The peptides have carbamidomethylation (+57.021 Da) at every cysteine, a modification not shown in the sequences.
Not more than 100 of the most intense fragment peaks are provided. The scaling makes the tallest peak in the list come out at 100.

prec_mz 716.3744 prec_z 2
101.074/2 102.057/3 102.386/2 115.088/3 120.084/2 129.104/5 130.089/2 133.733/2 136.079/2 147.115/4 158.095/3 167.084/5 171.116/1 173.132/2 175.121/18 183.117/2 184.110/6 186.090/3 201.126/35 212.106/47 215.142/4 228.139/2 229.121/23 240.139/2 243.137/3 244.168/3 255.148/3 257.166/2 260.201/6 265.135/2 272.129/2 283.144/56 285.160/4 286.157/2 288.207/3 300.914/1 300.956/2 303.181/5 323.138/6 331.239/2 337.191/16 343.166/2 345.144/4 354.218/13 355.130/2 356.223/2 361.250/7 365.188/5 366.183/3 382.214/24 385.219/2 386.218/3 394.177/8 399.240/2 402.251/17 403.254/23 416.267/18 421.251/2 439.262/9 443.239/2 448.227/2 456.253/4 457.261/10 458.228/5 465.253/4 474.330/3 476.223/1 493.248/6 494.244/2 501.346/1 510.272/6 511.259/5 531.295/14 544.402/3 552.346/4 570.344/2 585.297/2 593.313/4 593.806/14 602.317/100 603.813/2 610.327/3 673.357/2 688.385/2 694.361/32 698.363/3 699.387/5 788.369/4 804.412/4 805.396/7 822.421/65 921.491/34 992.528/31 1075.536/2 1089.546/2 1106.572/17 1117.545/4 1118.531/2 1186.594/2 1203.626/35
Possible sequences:
* VEPNAVQYDLQR - 0.99
Modifications: none
Molecular formula: C62H98N18O21
Precursor error: +13.2 ppm
Intensity explained: 71%
Bonds covered: 10 of 11
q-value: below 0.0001
Observed mass: 1430.734 Da
Ion assignments:
175.121	y1
303.181	y2
416.267	y3
531.295	y4
694.361	y5
822.421	y6
921.491	y7
992.528	y8
1106.572	y9
1203.626	y10
602.317	y10++
229.121	b2
511.259	b5
610.327	b6
158.095	y1-NH3
286.157	y2-NH3
399.240	y3-NH3
804.412	y6-H2O
805.396	y6-NH3
1089.546	y9-NH3
1186.594	y10-NH3
593.313	y10-H2O++
593.806	y10-NH3++
493.248	b5-H2O
201.126	a2
171.116	int. AV
184.110	int. PN-CO
186.090	int. NA
212.106	int. PN
228.139	int. VQ
283.144	int. PNA
285.160	int. NAV
382.214	int. PNAV
510.272	int. PNAVQ
101.074	imm. Q
102.057	imm. E
136.079	imm. Y

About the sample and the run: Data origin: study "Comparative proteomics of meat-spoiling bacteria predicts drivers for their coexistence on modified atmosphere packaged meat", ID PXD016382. The peptides come from proteins digested with trypsin. Which instrument and fragmentation? Q Exactive HF-X and HCD.